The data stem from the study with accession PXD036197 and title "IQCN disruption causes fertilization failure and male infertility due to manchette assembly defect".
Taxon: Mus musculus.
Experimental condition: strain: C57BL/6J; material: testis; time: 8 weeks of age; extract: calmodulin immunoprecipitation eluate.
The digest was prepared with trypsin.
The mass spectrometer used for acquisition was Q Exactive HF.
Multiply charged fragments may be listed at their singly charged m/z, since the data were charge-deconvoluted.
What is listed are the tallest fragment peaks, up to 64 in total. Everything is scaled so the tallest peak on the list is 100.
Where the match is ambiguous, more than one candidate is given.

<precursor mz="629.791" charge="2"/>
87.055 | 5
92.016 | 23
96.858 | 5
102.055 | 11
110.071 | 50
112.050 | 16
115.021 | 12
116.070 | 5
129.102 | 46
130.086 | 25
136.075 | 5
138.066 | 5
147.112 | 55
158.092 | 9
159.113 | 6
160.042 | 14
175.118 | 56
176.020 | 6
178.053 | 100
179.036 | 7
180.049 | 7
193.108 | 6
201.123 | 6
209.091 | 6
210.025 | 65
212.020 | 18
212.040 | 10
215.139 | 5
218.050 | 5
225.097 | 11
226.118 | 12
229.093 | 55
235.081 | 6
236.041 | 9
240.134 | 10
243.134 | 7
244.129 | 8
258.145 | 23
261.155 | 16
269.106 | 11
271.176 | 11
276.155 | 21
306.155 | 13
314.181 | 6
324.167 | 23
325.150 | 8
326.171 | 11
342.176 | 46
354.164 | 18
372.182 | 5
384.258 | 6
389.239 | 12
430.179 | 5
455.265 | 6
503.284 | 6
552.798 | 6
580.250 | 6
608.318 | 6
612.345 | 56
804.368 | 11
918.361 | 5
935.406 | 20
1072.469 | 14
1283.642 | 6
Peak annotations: 147.112 -> y1, 261.155 -> y2, 503.284 -> y4, 804.368 -> y7, 935.406 -> y8, 1072.469 -> y9, 580.250 -> y10(2+), 324.167 -> b3, 129.102 -> y1-H2O, 130.086 -> y1-NH3, 244.129 -> y2-NH3, 372.182 -> y3-H2O, 306.155 -> b3-H2O, 159.113 -> a2, 87.055 -> immonium N, 102.055 -> immonium E, 110.071 -> immonium H
Peptide matches:
- VSHMGEDLENK, probability 99%
Modifications: none
Calculated monoisotopic mass: 1257.5660 Da
Matched intensity: 30%
Bond coverage: 7 of 10
Taxon: Mus musculus
Measured neutral mass: 1257.567 Da